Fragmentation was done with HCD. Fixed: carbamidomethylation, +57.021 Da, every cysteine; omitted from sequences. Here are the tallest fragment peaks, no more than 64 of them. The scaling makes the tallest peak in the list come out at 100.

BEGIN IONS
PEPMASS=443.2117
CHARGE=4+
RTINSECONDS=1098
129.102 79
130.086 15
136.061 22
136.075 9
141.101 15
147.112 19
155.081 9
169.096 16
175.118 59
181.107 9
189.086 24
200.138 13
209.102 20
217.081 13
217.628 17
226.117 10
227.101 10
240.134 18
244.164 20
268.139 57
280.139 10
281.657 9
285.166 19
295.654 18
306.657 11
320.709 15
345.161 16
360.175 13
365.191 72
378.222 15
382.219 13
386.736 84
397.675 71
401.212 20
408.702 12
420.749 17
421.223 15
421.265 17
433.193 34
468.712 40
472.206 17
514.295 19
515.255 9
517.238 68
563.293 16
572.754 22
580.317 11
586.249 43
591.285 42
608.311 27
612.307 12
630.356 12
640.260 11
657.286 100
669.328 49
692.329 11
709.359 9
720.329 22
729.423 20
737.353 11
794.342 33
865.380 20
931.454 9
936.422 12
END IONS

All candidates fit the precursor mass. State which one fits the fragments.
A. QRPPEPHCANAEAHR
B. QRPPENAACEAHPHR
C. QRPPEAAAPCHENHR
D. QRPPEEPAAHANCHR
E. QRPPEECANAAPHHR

D, that is, QRPPEEPAAHANCHR. Matched fragment ions of the b and y series: 4 for A, 4 for B, 5 for C, 16 for D and 8 for E.

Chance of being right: 0.99
Annotation: {"657.29": "y(5)", "365.19": "b(3)-NH3", "397.68": "y(6)++", "517.24": "y(9)++", "175.12": "y(1)", "268.14": "b(2)-NH3", "586.25": "y(4)", "591.29": "b(5)-NH3", "468.71": "y(8)++", "433.19": "y(7)++", "794.34": "y(6)", "608.31": "b(5)", "572.75": "y(10)-H2O++", "720.33": "b(6)-NH3", "209.10": "internal-AH", "865.38": "y(7)", "285.17": "b(2)", "295.65": "b(5)-H2O++", "240.13": "internal-PAA", "472.21": "y(3)", "169.10": "internal-PA", "345.16": "y(9)+++", "141.10": "internal-PA-CO", "360.18": "b(6)-H2O++", "382.22": "b(3)", "936.42": "y(8)", "408.70": "b(7)-H2O++", "737.35": "b(6)", "640.26": "y(5)-NH3", "580.32": "a(5)", "227.10": "internal-PE", "280.14": "internal-AAH", "709.36": "a(6)", "181.11": "internal-AH-CO"}